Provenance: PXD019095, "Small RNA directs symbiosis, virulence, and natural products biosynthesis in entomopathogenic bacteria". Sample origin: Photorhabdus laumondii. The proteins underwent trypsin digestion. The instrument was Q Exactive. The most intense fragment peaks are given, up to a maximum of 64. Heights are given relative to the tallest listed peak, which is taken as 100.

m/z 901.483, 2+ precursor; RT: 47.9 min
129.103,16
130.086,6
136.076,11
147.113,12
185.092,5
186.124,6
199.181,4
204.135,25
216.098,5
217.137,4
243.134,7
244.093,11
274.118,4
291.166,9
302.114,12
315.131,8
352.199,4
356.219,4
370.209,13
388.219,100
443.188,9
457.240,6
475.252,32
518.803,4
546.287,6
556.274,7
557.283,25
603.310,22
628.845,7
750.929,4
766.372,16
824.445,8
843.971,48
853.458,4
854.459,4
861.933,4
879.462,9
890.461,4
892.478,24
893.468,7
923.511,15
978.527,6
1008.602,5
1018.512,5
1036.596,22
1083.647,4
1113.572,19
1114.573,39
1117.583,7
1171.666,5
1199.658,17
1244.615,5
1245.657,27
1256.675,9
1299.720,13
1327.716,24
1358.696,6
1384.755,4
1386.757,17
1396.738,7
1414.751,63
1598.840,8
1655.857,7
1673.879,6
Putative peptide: DWVRPGIVLYGASPSGK (99%)
Modifications: none
Formula: C83H128N22O23
Backbone bonds with an ion: 13 of 16
Organism: Photorhabdus laumondii
Measured neutral mass: 1800.951 Da
Interpreted peaks: y1 at 147.11, y2 at 204.14, y3 at 291.17, y4 at 388.22, y5 at 475.25, y6 at 546.29, y7 at 603.31, y8 at 766.37, y9 at 879.46, y10 at 978.53, y15++ at 750.93, y16++ at 843.97, b2 at 302.11, b4 at 557.28, b7 at 824.45, b8 at 923.51, b9 at 1036.60, b9++ at 518.80, b10 at 1199.66, b11 at 1256.68, b11++ at 628.85, b12 at 1327.72, b13 at 1414.75, b15 at 1598.84, b16 at 1655.86, y1-H2O at 129.10, y1-NH3 at 130.09, y2-H2O at 186.12, y4-H2O at 370.21, y5-H2O at 457.24, y14-NH3 at 1384.76, b13-H2O at 1396.74, a2 at 274.12, a9 at 1008.60, a10 at 1171.67, a12 at 1299.72, a13 at 1386.76, precursor-H2O++ at 892.48, internal SP at 185.09, internal GAS at 216.10, Y immonium at 136.08